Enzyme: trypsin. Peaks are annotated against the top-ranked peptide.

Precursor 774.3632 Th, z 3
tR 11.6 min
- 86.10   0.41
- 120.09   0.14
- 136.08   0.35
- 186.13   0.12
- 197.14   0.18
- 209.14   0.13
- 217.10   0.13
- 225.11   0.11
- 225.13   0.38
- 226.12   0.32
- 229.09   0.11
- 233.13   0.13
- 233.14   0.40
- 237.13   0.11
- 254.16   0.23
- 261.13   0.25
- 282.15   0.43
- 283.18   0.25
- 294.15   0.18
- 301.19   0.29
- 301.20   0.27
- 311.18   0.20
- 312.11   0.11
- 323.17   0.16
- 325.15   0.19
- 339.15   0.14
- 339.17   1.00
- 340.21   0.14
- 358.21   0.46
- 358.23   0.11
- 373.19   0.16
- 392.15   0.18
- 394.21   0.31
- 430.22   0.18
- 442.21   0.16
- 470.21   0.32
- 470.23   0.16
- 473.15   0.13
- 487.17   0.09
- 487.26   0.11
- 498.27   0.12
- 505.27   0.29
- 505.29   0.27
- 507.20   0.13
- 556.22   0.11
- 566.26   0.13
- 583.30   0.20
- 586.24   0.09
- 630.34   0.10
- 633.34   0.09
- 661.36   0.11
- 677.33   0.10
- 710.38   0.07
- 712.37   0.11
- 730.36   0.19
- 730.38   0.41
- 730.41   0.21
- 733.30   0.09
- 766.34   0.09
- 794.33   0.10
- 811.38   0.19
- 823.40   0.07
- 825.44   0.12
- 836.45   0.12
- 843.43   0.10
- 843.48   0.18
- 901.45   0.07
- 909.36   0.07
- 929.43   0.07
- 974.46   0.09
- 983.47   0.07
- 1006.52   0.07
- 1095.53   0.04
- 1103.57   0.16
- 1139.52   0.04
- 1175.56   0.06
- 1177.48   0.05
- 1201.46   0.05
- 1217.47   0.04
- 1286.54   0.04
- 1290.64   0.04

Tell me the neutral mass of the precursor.
2320.068 Da, from (m/z − 1.00728) × 3.

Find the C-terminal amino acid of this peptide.
K, lysine.

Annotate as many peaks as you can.
y3 +PGK	301.19
y4 +G	358.21
y5 +F	505.27
y6 +Q	633.34
y7 +P	730.38
y8 +L	843.48
y9 +Y	1006.52
y10 +P	1103.57
b2 +[Gln->pyro-Glu]-QL	225.13
b3 +G	282.15
b4 +G	339.17
b5 +M	470.21
b6 +L	583.30
b8 +NN	811.38
b9 +Y	974.46
y2-H2O	186.13
y3-H2O	283.18
y17-NH3++	983.47
b6-NH3	566.26
b8-NH3	794.33
b11-NH3	1201.46
a2	197.14
a3	254.16
internal PQF	373.19

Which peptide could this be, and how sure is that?
[Gln->pyro-Glu]-QLGGMLNNYDEPYLPQFGPGK (prob. 0.99)

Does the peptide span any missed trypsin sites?
No missed sites.

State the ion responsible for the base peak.
That's b4 at m/z 339.17, in other words the first 4 residues (QLGG), charge 1+.

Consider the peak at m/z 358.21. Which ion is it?
The peak at m/z 358.21 is the ion y4, which here means the last 4 residues (GPGK), charge 1+.